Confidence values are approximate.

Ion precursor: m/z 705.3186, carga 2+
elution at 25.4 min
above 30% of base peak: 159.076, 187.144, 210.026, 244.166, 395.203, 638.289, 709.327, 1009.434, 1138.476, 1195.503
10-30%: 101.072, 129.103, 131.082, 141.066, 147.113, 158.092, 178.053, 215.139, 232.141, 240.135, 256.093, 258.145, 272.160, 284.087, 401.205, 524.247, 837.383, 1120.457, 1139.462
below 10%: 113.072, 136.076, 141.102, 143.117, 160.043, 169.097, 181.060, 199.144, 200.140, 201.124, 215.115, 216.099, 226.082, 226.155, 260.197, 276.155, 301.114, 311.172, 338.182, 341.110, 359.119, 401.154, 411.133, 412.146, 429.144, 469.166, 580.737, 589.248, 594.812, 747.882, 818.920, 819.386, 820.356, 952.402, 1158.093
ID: ASLELSDDDTESK, probability 40%; else other, probability 60%
Measured neutral mass: 1408.623 Da
Peak identities: 1009.43 y9, 159.08 b2, 244.17 a3, 1138.48 y10, 129.10 y1-H2O, 131.08 a2, 1120.46 y10-H2O, 147.11 y1, 272.16 b3, 141.07 b2-H2O, 401.21 b4

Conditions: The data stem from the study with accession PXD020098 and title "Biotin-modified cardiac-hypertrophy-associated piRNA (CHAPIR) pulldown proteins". Sample organism: Mus musculus. Conditions of this sample: material: cardiomyocytes; treatment: biotinylated CHAPIR piRNA pull-down; time: 48 h after transfection; extract: streptavidin bead pull-down, whole gel lane. The peptides result from digestion with trypsin. Instrument for these spectra: Q Exactive.